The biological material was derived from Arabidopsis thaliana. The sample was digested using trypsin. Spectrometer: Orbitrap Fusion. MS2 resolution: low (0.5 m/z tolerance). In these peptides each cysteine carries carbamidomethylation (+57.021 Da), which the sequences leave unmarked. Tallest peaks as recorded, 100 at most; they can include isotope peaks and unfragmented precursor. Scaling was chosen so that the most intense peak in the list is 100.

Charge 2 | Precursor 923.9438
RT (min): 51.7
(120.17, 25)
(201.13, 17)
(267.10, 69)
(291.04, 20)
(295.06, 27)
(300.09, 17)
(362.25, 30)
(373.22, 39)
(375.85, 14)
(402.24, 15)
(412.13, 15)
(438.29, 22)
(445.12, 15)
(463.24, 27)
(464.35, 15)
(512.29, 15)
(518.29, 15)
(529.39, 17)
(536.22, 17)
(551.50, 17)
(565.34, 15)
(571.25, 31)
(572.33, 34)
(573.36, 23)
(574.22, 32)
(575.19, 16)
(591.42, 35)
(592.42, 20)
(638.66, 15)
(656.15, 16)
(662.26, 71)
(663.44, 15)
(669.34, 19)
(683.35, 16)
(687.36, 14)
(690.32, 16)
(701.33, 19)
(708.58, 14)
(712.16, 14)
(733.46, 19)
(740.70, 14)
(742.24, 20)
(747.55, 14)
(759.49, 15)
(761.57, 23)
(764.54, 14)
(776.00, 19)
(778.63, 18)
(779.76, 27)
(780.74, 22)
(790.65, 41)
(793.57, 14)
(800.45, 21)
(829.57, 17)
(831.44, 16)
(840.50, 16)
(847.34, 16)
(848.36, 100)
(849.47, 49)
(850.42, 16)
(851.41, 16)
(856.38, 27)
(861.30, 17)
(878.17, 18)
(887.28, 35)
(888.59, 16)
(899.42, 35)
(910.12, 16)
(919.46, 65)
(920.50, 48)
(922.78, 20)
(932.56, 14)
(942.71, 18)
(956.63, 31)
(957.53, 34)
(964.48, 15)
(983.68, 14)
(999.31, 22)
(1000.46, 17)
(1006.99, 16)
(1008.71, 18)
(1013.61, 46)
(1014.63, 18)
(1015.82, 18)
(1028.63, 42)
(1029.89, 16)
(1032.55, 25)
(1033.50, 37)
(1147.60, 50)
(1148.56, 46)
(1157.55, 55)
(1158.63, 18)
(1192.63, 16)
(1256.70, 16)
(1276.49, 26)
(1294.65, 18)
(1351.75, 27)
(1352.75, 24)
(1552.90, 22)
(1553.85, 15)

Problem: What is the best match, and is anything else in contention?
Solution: FFSNGFDLAWAQTAGSK [0.99]

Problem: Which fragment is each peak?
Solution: 848.36 y8 | 662.26 y7 | 267.10 a2 | 919.46 y9 | 1147.60 y11 | 849.47 y8 13C | 920.50 y9 13C | 591.42 y6 | 574.22 y11++ or y6-NH3 | 362.25 y4 | 295.06 b2 | 463.24 y5 | 1351.75 y13 | 1032.55 y10 | 1352.75 y13 13C | 1552.90 y15 | 999.31 b9 | 291.04 y3 | 733.46 y14++ | 1294.65 y12 | 1000.46 b9 13C | 536.22 b5-NH3 | 831.44 y8-NH3 | 683.35 b6-NH3 | 1256.70 b11 | 1553.85 y15 13C | 663.44 y7 13C

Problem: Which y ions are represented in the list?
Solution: y3, y4, y5, y6, y7, y8, y9, y10, y11, y12, y13, y14 and y15.

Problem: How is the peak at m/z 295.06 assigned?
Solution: Ion: b2. m/z: 295.06. Corresponds to the first 2 residues (FF), charge 1+.

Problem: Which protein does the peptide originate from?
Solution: Enoyl-CoA delta isomerase 2, peroxisomal (ECI2, O23299), residues 56 to 72; number of other genes with the same peptide: 2.

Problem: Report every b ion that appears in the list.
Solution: b2, b9 and b11.